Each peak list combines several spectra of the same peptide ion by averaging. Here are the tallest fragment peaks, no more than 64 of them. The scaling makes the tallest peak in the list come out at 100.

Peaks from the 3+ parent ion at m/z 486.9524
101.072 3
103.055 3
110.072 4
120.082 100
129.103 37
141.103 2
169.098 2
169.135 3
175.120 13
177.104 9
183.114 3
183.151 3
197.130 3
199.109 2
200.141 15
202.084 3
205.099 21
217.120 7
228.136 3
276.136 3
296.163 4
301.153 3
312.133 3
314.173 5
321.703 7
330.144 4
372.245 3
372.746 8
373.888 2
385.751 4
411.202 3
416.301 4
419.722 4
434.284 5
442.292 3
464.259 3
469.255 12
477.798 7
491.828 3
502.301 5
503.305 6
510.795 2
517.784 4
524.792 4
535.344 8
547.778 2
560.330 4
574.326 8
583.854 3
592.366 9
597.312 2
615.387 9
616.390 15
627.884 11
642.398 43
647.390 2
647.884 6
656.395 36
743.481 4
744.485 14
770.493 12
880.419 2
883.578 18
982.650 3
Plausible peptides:
- FGANSVLKPEIKR 0.99
Chemical formula: C66H111N19O18; Matched intensity: 61%; Bonds covered: 10 of 12; Order taken from the database: P9-E10, I11-K12
Peak assignments:
101.072 3 n/a
103.055 3 n/a
110.072 4 n/a
120.082 100 immonium F
129.103 37 n/a
141.103 2 n/a
169.098 2 n/a
169.135 3 n/a
175.120 13 y1
177.104 9 a2
183.114 3 n/a
183.151 3 n/a
197.130 3 n/a
199.109 2 n/a
200.141 15 y3-NH3^2
202.084 3 internal NS
205.099 21 b2
217.120 7 n/a
228.136 3 n/a
276.136 3 b3
296.163 4 n/a
301.153 3 internal NSV
312.133 3 n/a
314.173 5 n/a
321.703 7 y5^2
330.144 4 internal GANS
372.245 3 n/a
372.746 8 n/a
373.888 2 n/a
385.751 4 y6^2
411.202 3 n/a
416.301 4 y3
419.722 4 n/a
434.284 5 n/a
442.292 3 y7^2
464.259 3 n/a
469.255 12 n/a
477.798 7 n/a
491.828 3 y8^2
502.301 5 n/a
503.305 6 n/a
510.795 2 n/a
517.784 4 n/a
524.792 4 n/a
535.344 8 y9^2
547.778 2 n/a
560.330 4 n/a
574.326 8 n/a
583.854 3 y10-NH3^2
592.366 9 y10^2
597.312 2 n/a
615.387 9 n/a
616.390 15 n/a
627.884 11 y11^2
642.398 43 y5
647.390 2 y12-H2O^2
647.884 6 y12-NH3^2
656.395 36 y12^2
743.481 4 n/a
744.485 14 n/a
770.493 12 y6
880.419 2 n/a
883.578 18 y7
982.650 3 y8

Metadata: Source organism: Escherichia coli. The method of fragmentation was HCD.